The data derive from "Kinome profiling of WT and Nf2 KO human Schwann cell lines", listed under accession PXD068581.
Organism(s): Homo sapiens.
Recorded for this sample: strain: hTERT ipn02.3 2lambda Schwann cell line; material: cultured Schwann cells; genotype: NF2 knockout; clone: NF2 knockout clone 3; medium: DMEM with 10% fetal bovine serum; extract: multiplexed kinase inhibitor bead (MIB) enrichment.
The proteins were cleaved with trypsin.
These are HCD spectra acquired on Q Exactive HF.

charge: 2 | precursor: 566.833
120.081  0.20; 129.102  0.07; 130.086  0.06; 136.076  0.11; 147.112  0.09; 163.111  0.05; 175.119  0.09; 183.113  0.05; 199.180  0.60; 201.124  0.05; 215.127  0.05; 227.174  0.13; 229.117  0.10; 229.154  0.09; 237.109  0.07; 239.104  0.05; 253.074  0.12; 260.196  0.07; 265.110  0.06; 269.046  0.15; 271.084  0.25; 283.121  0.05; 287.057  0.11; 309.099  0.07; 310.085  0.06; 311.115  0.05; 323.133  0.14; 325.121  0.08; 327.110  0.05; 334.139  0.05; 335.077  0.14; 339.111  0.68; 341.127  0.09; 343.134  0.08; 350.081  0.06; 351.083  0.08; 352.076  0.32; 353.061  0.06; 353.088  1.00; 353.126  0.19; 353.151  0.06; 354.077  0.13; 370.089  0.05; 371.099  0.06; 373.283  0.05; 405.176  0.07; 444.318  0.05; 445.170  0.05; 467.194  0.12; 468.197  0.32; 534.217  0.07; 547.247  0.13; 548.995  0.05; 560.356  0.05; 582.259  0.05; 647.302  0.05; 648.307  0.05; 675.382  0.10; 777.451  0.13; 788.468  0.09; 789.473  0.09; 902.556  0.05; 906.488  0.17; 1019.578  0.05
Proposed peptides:
1. LIEGFEALLK | high
Chemical formula: C54H89N11O15
Calculated monoisotopic mass: 1131.6540 Da
Share of listed intensity explained: 23%
Bond coverage: 7 of 9
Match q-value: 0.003
Source protein: Tyrosine-protein kinase JAK1 (JAK1, P23458)
Protein positions: 1145-1154
Organism: Homo sapiens
Neutral mass: 1131.651 Da
Peptide ends: one end was not made by the enzyme
Peaks accounted for:
120.081  0.20 imm. F; 129.102  0.07 y1-H2O; 130.086  0.06 y1-NH3; 136.076  0.11 unknown; 147.112  0.09 y1; 163.111  0.05 unknown; 175.119  0.09 unknown; 183.113  0.05 unknown; 199.180  0.60 a2; 201.124  0.05 unknown; 215.127  0.05 unknown; 227.174  0.13 b2; 229.117  0.10 unknown; 229.154  0.09 unknown; 237.109  0.07 unknown; 239.104  0.05 unknown; 253.074  0.12 unknown; 260.196  0.07 y2; 265.110  0.06 unknown; 269.046  0.15 unknown; 271.084  0.25 unknown; 283.121  0.05 unknown; 287.057  0.11 unknown; 309.099  0.07 unknown; 310.085  0.06 unknown; 311.115  0.05 unknown; 323.133  0.14 unknown; 325.121  0.08 unknown; 327.110  0.05 unknown; 334.139  0.05 int(EGF); 335.077  0.14 unknown; 339.111  0.68 unknown; 341.127  0.09 unknown; 343.134  0.08 unknown; 350.081  0.06 unknown; 351.083  0.08 unknown; 352.076  0.32 unknown; 353.061  0.06 unknown; 353.088  1.00 unknown; 353.126  0.19 unknown; 353.151  0.06 unknown; 354.077  0.13 unknown; 370.089  0.05 unknown; 371.099  0.06 unknown; 373.283  0.05 y3; 405.176  0.07 int(GFEA); 444.318  0.05 y4; 445.170  0.05 unknown; 467.194  0.12 unknown; 468.197  0.32 unknown; 534.217  0.07 unknown; 547.247  0.13 unknown; 548.995  0.05 unknown; 560.356  0.05 unknown; 582.259  0.05 unknown; 647.302  0.05 unknown; 648.307  0.05 unknown; 675.382  0.10 unknown; 777.451  0.13 y7; 788.468  0.09 unknown; 789.473  0.09 unknown; 902.556  0.05 unknown; 906.488  0.17 y8; 1019.578  0.05 y9